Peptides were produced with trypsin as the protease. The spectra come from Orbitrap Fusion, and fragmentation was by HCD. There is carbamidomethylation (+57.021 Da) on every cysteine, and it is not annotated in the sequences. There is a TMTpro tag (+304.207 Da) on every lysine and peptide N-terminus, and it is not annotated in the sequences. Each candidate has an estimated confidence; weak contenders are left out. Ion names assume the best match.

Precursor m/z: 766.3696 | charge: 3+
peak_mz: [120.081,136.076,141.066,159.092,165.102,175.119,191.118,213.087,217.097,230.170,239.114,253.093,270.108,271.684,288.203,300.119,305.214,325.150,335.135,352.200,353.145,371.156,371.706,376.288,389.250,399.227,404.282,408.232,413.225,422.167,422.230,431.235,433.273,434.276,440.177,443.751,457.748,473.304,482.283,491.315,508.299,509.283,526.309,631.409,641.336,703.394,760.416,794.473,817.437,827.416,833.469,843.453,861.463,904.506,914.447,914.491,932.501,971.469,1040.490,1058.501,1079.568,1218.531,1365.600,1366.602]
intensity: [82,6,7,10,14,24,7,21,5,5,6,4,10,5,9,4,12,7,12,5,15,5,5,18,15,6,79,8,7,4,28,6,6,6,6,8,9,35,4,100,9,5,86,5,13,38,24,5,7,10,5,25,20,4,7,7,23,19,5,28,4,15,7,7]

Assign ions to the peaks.
y1 at 175.119 | y2 at 288.203 | y3 at 389.250 | y4 at 526.309 | y5 at 641.336 | y6 at 827.416 | y7 at 914.447 | y8 at 971.469 | y9 at 1058.501 | y10 at 1218.531 | y11 at 1365.600 | b1 at 404.282 | b2 at 491.315 | b4 at 703.394 | b5 at 760.416 | b6 at 861.463 | b7 at 932.501 | b8 at 1079.568 | y4-H2O at 508.299 | y4-NH3 at 509.283 | y9-H2O at 1040.490 | b2-H2O at 473.304 | b6-H2O at 843.453 | b7-H2O at 914.491 | a1 at 376.288 | a6 at 833.469 | a7 at 904.506 | internal-PD at 213.087 | internal-HT at 239.114 | internal-DH at 253.093 | internal-PDG at 270.108 | internal-SPD at 300.119 | internal-HTL at 352.200 | internal-PDGT at 371.156 | F immonium at 120.081 | W immonium at 159.092 | whole tag at 305.214 | y11 isotope at 1366.602

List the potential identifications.
* VSPDGTAFCSGSWDHTLR, 99%

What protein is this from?
Guanine nucleotide-binding protein subunit beta-5 (Gnb5, P62882), residues 333 to 350.